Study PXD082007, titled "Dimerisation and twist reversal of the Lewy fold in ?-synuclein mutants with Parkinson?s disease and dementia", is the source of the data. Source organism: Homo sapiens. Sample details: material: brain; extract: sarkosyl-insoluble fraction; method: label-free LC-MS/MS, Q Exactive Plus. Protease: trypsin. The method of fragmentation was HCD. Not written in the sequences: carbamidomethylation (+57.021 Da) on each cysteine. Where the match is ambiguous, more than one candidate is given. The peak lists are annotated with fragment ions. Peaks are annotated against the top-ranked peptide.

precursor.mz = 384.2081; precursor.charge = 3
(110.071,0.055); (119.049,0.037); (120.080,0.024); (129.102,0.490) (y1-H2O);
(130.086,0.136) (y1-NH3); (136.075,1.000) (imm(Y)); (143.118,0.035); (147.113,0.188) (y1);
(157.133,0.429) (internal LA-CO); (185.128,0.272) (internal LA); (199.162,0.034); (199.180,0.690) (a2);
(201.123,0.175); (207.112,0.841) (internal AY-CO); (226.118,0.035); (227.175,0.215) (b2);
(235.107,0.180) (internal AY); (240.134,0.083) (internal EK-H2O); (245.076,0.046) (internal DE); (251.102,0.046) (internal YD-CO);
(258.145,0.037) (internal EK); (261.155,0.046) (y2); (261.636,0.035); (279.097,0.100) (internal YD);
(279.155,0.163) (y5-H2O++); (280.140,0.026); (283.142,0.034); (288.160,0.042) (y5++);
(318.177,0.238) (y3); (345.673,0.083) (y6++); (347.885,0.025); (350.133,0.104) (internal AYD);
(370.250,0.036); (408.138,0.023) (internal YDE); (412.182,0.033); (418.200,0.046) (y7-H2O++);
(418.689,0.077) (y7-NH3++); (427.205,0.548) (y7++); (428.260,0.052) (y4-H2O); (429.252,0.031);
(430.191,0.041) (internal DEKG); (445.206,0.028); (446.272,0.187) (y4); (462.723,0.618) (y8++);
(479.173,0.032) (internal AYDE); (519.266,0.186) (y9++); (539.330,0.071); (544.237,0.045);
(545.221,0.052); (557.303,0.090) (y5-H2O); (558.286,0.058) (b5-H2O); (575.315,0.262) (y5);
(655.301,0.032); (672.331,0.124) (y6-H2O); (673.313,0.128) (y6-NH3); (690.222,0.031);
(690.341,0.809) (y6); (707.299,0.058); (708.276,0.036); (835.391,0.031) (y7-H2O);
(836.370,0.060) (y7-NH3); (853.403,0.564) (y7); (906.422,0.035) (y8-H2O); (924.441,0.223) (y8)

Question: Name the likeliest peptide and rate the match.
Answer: ILAYDEKGNK
Match confidence: 0.99

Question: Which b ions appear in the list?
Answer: b2.

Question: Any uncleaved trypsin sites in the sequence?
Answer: The peptide has 1, after K7.

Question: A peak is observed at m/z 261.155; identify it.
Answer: m/z 261.155 = y2; the last 2 residues (NK), charge 1+.

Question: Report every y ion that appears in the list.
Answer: y1, y2, y3, y4, y5, y6, y7, y8 and y9.